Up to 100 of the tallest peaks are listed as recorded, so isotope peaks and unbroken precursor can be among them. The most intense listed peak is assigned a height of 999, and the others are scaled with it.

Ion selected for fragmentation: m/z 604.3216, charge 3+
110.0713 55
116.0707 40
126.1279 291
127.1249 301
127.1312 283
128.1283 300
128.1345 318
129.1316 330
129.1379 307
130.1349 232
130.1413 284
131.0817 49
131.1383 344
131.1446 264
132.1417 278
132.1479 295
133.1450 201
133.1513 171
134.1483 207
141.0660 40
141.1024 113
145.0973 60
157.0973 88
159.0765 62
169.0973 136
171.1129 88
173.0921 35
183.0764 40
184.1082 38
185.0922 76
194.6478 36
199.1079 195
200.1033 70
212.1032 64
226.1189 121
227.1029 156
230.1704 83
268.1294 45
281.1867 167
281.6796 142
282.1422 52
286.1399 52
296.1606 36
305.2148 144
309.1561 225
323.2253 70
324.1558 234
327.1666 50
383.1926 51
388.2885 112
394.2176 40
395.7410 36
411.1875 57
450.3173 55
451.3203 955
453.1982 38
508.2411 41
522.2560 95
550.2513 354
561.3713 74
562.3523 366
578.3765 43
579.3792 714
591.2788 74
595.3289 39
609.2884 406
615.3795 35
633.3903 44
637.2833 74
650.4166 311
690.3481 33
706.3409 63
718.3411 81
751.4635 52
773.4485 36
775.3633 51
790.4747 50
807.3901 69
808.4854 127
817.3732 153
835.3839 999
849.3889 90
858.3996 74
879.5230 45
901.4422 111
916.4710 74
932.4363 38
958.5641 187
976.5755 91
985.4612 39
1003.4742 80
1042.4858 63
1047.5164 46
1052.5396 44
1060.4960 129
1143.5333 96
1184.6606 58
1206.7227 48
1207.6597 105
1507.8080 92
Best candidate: TPSPPEPEPAGTAQK[TMTpro], probability 98%
Modified residues: a TMTpro tag on K15
Theoretical neutral mass: 1809.9433 Da
Mass error: -0.2 ppm
Bond coverage: 12 of 14
Protein: Breast carcinoma-amplified sequence 1 homolog (Bcas1, Q3ZB98)
Organism: Rattus norvegicus
Measured neutral mass: 1809.943 Da
Order taken from the database: T1-P2, P5-E6
Matched peaks: 126.13 -> reporter ion; 127.12 -> reporter ion; 127.13 -> reporter ion; 128.13 -> reporter ion; 128.13 -> reporter ion; 129.13 -> reporter ion; 129.14 -> reporter ion; 130.13 -> reporter ion; 130.14 -> reporter ion; 131.08 -> GT-CO internal; 131.14 -> reporter ion; 131.14 -> reporter ion; 132.14 -> reporter ion; 132.15 -> reporter ion; 133.15 -> reporter ion; 133.15 -> reporter ion; 134.15 -> reporter ion; 141.07 -> GT-H2O internal; 141.10 -> PA-CO internal; 145.10 -> TA-CO internal; 157.10 -> PS-CO internal; 159.08 -> GT internal; 169.10 -> PA internal; 171.11 -> a2; 173.09 -> TA internal; 185.09 -> PS internal; 199.11 -> b2; 200.10 -> AQ internal; 226.12 -> PAG internal; 227.10 -> PE internal; 268.13 -> b3-H2O; 281.68 -> y2-NH3²⁺; 286.14 -> b3; 305.21 -> intact tag; 324.16 -> PPE internal; 327.17 -> PAGT internal; 383.19 -> b4; 395.74 -> y5-H2O²⁺; 411.19 -> SPPE internal; 451.32 -> y1; 453.20 -> PEPE internal; 508.24 -> PSPPE internal; 550.25 -> PPEPE internal; 561.37 -> y2-H2O; 562.35 -> y2-NH3; 579.38 -> y2; 591.28 -> b6-H2O; 609.29 -> b6; 633.39 -> y3-NH3; 650.42 -> y3; 706.34 -> b7; 751.46 -> y4; 790.47 -> y5-H2O; 807.39 -> a8; 808.49 -> y5; 817.37 -> b8-H2O; 835.38 -> b8; 879.52 -> y6; 932.44 -> b9; 958.56 -> y7-H2O; 976.58 -> y7; 985.46 -> b10-H2O; 1003.47 -> b10; 1042.49 -> b11-H2O; 1060.50 -> b11; 1143.53 -> b12-H2O; 1184.66 -> y9-H2O; 1507.81 -> y12-H2O

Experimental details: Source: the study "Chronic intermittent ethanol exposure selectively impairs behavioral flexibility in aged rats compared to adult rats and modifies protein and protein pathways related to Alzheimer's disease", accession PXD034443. The sample is from Rattus norvegicus. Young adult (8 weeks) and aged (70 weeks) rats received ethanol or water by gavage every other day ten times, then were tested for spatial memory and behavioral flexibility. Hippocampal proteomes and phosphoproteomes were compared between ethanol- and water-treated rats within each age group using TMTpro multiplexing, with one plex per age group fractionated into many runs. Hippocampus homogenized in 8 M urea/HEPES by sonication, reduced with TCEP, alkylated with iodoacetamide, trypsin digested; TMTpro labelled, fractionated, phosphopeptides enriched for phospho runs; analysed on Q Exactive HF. Experimental condition: material: hippocampus; time: young adult (8 weeks old at start); tmt mix: ethanol gavage and water gavage rats; fraction: 4. The protease here was trypsin. The experiment used Q Exactive HF as its mass spectrometer.